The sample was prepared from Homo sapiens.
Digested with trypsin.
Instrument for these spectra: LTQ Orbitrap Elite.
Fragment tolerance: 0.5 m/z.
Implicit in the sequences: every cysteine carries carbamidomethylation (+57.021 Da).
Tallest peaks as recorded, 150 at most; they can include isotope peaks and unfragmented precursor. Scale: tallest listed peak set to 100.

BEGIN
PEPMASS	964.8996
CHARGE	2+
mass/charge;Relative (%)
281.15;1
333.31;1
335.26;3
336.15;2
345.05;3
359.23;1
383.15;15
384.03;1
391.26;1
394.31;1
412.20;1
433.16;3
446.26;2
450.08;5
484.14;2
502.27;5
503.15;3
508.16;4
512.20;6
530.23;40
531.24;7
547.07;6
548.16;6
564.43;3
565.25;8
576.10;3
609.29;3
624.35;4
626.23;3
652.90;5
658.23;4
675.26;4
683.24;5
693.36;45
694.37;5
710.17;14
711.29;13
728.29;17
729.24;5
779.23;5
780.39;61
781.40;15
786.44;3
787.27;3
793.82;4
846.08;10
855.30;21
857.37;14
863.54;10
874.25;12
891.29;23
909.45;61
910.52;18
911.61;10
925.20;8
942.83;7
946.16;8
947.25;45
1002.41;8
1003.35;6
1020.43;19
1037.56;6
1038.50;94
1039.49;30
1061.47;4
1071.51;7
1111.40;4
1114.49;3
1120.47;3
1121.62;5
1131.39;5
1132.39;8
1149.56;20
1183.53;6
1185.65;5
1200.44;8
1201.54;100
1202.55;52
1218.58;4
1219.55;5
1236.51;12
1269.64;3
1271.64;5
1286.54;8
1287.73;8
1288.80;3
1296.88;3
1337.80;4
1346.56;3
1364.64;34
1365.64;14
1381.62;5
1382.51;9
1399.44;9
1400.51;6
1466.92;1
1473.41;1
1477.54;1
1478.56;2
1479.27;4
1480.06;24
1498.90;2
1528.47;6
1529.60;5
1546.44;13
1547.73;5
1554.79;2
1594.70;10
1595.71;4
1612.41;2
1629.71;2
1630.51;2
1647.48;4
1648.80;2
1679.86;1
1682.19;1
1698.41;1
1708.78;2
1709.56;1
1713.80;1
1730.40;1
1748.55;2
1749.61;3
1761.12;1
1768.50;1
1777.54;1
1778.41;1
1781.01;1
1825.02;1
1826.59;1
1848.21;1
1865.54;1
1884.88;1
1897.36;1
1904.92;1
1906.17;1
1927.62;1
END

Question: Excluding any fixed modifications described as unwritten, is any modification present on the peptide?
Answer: Yes. To report: a heavy SILAC label on R15.

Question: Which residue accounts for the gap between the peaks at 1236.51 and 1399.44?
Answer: The gap equals 162.93 and corresponds to tyrosine (Y), which has a residue mass of 163.06.

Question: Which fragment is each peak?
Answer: 383.15 -> y3, 530.23 -> y4, 693.36 -> y5, 780.39 -> y6, 909.45 -> y7, 1038.50 -> y8, 1201.54 -> y9, 1364.64 -> y10, 1594.70 -> y12, 855.30 -> y13++, 335.26 -> b3, 450.08 -> b4, 565.25 -> b5, 728.29 -> b6, 891.29 -> b7, 1149.56 -> b9, 1236.51 -> b10, 1399.44 -> b11, 1546.44 -> b12, 1647.48 -> b13, 512.20 -> y4-H2O, 675.26 -> y5-H2O, 1183.53 -> y9-H2O, 1346.56 -> y10-H2O, 846.08 -> y13-H2O++, 433.16 -> b4-NH3, 710.17 -> b6-H2O, 874.25 -> b7-NH3, 1002.41 -> b8-H2O, 1131.39 -> b9-H2O, 1132.39 -> b9-NH3, 1219.55 -> b10-NH3, 1381.62 -> b11-H2O, 1382.51 -> b11-NH3, 1528.47 -> b12-H2O, 1630.51 -> b13-NH3, 1020.43 -> b8 or y8-H2O, 384.03 -> y3 13C, 531.24 -> y4 13C, 694.37 -> y5 13C, 729.24 -> b6 13C, 781.40 -> y6 13C, 910.52 -> y7 13C, 1039.49 -> y8 13C, 1202.55 -> y9 13C, 1365.64 -> y10 13C, 1400.51 -> b11 13C, 1595.71 -> y12 13C

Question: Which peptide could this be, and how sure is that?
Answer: GYNDDYYEESYFTTR(+6.02)
Assignment confidence: 0.99
Other candidates: n/a

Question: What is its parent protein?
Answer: Emerin (EMD, P50402), residues 89 to 103.

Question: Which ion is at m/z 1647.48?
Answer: For m/z 1647.48, the assignment is b13: the first 13 residues (GYNDDYYEESYFT), charge 1+.